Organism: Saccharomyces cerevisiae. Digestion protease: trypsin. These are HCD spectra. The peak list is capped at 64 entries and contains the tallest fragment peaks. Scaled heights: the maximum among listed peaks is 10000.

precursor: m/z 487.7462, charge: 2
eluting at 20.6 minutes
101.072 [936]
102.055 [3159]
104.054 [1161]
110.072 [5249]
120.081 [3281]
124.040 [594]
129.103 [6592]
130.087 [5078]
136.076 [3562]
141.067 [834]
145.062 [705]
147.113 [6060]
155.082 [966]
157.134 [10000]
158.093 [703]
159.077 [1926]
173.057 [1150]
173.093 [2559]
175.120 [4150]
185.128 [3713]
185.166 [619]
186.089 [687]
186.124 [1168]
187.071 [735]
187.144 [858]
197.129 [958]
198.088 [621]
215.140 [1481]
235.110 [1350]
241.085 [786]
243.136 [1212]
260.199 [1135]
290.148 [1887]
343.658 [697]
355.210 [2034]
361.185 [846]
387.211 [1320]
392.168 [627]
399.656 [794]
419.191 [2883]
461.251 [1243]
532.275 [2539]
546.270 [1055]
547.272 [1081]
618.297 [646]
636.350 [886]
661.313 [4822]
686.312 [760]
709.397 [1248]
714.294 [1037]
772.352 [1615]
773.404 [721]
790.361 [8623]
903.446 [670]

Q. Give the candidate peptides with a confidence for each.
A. ALEEIEDR
Reliability: high

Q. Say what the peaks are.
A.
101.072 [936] unknown
102.055 [3159] imm(E)
104.054 [1161] unknown
110.072 [5249] unknown
120.081 [3281] unknown
124.040 [594] unknown
129.103 [6592] unknown
130.087 [5078] unknown
136.076 [3562] unknown
141.067 [834] unknown
145.062 [705] unknown
147.113 [6060] unknown
155.082 [966] unknown
157.134 [10000] a2
158.093 [703] y1-17
159.077 [1926] unknown
173.057 [1150] unknown
173.093 [2559] unknown
175.120 [4150] y1
185.128 [3713] b2
185.166 [619] unknown
186.089 [687] unknown
186.124 [1168] unknown
187.071 [735] unknown
187.144 [858] unknown
197.129 [958] unknown
198.088 [621] unknown
215.140 [1481] unknown
235.110 [1350] unknown
241.085 [786] unknown
243.136 [1212] unknown
260.199 [1135] unknown
290.148 [1887] y2
343.658 [697] unknown
355.210 [2034] unknown
361.185 [846] unknown
387.211 [1320] unknown
392.168 [627] unknown
399.656 [794] unknown
419.191 [2883] y3
461.251 [1243] unknown
532.275 [2539] y4
546.270 [1055] unknown
547.272 [1081] unknown
618.297 [646] unknown
636.350 [886] unknown
661.313 [4822] y5
686.312 [760] unknown
709.397 [1248] unknown
714.294 [1037] unknown
772.352 [1615] y6-18
773.404 [721] unknown
790.361 [8623] y6
903.446 [670] y7

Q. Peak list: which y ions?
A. y1, y2, y3, y4, y5, y6 and y7.